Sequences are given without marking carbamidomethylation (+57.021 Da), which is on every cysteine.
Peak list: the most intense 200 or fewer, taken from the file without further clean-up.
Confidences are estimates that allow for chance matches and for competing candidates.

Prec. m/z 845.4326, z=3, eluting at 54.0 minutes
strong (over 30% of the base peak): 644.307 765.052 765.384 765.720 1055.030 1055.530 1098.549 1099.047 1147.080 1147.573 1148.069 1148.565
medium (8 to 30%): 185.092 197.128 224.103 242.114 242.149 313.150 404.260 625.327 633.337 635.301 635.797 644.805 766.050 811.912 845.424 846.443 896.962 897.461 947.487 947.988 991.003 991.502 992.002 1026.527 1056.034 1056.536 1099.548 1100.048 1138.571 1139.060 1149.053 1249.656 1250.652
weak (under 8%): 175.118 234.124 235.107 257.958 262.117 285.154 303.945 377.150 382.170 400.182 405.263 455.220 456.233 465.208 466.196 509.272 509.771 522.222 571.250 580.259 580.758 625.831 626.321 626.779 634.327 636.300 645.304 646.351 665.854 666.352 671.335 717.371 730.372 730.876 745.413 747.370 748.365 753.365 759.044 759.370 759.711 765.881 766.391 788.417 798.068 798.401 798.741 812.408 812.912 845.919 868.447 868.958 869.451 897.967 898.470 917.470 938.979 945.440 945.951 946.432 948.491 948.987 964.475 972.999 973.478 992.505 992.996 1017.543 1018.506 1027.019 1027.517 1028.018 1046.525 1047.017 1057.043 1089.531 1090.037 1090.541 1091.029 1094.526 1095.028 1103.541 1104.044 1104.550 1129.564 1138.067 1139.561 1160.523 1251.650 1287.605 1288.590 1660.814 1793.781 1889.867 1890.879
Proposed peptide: AAVPSGASTGIYEALELRDNDKTR
Chance of being right: 0.99
Mods: none
Formula: C107H176N32O39
Bonds covered: 16 of 23
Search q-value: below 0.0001
Precursor neutral mass: 2533.276 Da
Order taken from the database: A1-V3, A14-E16, L17-R18, N20-D21, K22-T23
Matched peaks: 175.118 = y1 | 404.260 = y3 | 633.337 = y5 | 748.365 = y6 | 1017.543 = y8 | 509.272 = y8²⁺ | 665.854 = y11²⁺ | 730.372 = y12²⁺ | 811.912 = y13²⁺ | 868.447 = y14²⁺ | 896.962 = y15²⁺ | 947.487 = y16²⁺ | 991.003 = y17²⁺ | 1026.527 = y18²⁺ | 1055.030 = y19²⁺ | 1098.549 = y20²⁺ | 1147.080 = y21²⁺ | 765.052 = y21³⁺ | 242.149 = b3 | 1129.564 = y9-NH3 | 938.979 = y16-NH3²⁺ | 1046.525 = y19-NH3²⁺ | 1089.531 = y20-H2O²⁺ | 1138.067 = y21-H2O²⁺ | 1138.571 = y21-NH3²⁺ | 185.092 = internal-PS | 197.128 = internal-VP | 224.103 = internal-PSG-H2O | 242.114 = internal-PSG | 313.150 = internal-PSGA | 400.182 = internal-PSGAS | 405.263 = y3 M+1 | 509.771 = y8²⁺ M+1 | 666.352 = y11²⁺ M+1 | 730.876 = y12²⁺ M+1 | 765.384 = y21³⁺ M+1 | 765.720 = y21³⁺ M+2 | 766.050 = y21³⁺ M+3 | 812.408 = y13²⁺ M+1 | 812.912 = y13²⁺ M+2 | 897.461 = y15²⁺ M+1 | 897.967 = y15²⁺ M+2 | 898.470 = y15²⁺ M+3 | 947.988 = y16²⁺ M+1 | 948.491 = y16²⁺ M+2 | 948.987 = y16²⁺ M+3 | 991.502 = y17²⁺ M+1 | 992.002 = y17²⁺ M+2 | 992.505 = y17²⁺ M+3 | 1047.017 = y19-NH3²⁺ M+1 | 1055.530 = y19²⁺ M+1 | 1056.034 = y19²⁺ M+2 | 1056.536 = y19²⁺ M+3 | 1090.037 = y20-H2O²⁺ M+1 | 1090.541 = y20-H2O²⁺ M+2 | 1099.047 = y20²⁺ M+1 | 1099.548 = y20²⁺ M+2 | 1100.048 = y20²⁺ M+3 | 1147.573 = y21²⁺ M+1 | 1148.069 = y21²⁺ M+2 | 1148.565 = y21²⁺ M+3

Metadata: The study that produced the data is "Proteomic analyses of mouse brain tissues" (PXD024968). The biological material was derived from Mus musculus. Proteins were proteolysed with trypsin. Fragmentation: HCD; instrument: Q Exactive HF.